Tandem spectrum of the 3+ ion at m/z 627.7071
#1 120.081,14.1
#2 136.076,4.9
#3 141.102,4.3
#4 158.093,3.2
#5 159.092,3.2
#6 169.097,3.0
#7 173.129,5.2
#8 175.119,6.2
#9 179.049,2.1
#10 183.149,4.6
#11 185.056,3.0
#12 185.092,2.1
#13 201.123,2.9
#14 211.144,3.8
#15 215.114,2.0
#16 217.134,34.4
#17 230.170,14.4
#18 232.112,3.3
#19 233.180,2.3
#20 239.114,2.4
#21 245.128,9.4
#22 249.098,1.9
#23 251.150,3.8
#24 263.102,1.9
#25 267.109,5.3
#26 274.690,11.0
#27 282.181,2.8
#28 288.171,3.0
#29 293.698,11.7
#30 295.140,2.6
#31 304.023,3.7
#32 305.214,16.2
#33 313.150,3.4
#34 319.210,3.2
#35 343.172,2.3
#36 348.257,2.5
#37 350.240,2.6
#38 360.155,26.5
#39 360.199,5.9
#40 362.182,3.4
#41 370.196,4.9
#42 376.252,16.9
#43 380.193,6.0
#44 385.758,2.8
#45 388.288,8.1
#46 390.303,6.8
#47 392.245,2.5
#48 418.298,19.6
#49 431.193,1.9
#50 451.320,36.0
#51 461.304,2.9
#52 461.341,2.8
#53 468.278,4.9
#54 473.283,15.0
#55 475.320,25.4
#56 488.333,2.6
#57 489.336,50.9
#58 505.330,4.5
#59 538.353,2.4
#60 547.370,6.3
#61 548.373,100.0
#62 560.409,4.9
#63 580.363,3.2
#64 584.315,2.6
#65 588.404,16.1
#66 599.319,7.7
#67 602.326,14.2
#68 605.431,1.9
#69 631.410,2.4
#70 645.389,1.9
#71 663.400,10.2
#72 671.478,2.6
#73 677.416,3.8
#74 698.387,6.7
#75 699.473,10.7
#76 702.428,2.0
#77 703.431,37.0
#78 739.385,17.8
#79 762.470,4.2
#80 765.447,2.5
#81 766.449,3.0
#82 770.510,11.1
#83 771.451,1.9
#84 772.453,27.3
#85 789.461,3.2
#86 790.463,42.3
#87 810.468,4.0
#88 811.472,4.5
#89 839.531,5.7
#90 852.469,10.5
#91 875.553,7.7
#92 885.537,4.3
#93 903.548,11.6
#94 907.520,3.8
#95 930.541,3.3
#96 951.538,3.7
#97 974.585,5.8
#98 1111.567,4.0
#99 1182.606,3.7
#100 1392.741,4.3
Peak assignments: 451.320 -> y1, 548.373 -> y2, 274.690 -> y2^2+, 663.400 -> y3, 810.468 -> y4, 907.520 -> y5, 418.298 -> b1, 475.320 -> b2, 588.404 -> b3, 703.431 -> b4, 790.463 -> b5, 903.548 -> b6, 974.585 -> b7, 645.389 -> y3-H2O, 772.453 -> b5-H2O, 885.537 -> b6-H2O, 390.303 -> a1, 560.409 -> a3, 762.470 -> a5, 875.553 -> a6, 141.102 -> internal AP-CO, 169.097 -> internal AP, 173.129 -> internal SL-CO, 201.123 -> internal SL, 217.134 -> internal PF-CO, 245.128 -> internal PF, 263.102 -> internal FD, 282.181 -> internal LAP, 360.155 -> internal PFD, 431.193 -> internal APFD, 120.081 -> imm. F, 305.214 -> tag ion
Possible peptides:
  (+304.21)-LGLDSLAPFDPK(+304.21), 0.99
Mass error: +4.8 ppm
Bond coverage: 11 of 11
Taxon: Rattus norvegicus
Observed mass: 1880.099 Da
Further peaks fit a co-eluting peptide: (+304.21)-ALPLAC(+57.02)VLHELGAGR/3 at m/z 627.69, with 175.119 -> y1, 360.199 -> y4, 473.283 -> y5, 489.336 -> b2, 602.326 -> y6, 699.473 -> b4, 739.385 -> y7, 770.510 -> b5, 852.469 -> y8, 930.541 -> b6, 951.538 -> y9, 1111.567 -> y10, 1182.606 -> y11, 1392.741 -> y13

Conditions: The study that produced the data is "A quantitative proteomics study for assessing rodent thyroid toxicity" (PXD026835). Sample source (organism): Rattus norvegicus. Conditions of this sample: strain: Wistar (RjHan:WI), male; material: liver; fraction: 1. Cleaved with trypsin. The fragmentation method was HCD, and the measurements were made on Q Exactive HF.